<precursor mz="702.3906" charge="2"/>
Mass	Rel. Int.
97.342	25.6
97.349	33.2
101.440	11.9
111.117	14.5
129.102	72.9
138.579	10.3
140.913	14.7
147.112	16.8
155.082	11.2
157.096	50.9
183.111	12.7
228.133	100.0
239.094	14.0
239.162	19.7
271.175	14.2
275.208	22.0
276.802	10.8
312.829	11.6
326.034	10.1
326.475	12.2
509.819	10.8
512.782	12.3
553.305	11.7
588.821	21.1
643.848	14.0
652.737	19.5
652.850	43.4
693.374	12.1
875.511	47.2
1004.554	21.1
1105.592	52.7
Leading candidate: VGAATETELKEKK - very high
Calculated monoisotopic mass: 1402.7668 Da | Error: -0.1 ppm | Bond coverage: 8 of 12 | Neutral mass: 1402.767 Da | Residues whose order the peaks leave open: T7-E11
Peak identities: [(228.133, "b3"), (129.102, "a2"), (1105.592, "y9"), (157.096, "b2"), (875.511, "y7"), (652.850, "y12(2+)"), (275.208, "y2"), (588.821, "y10(2+)"), (1004.554, "y8"), (147.112, "y1"), (643.848, "y12-H2O(2+)"), (693.374, "p-H2O(2+)"), (553.305, "y9(2+)")]

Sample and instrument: Organism of origin: Moorella thermoacetica ATCC 39073. The sample: strain: ATCC 39073; material: spores; treatment: sporulation at 55 °C; medium: meat liver agar; extract: total spore protein extract. The protease used was trypsin. For these measurements the instrument was Exactive Plus and fragmentation was done by HCD.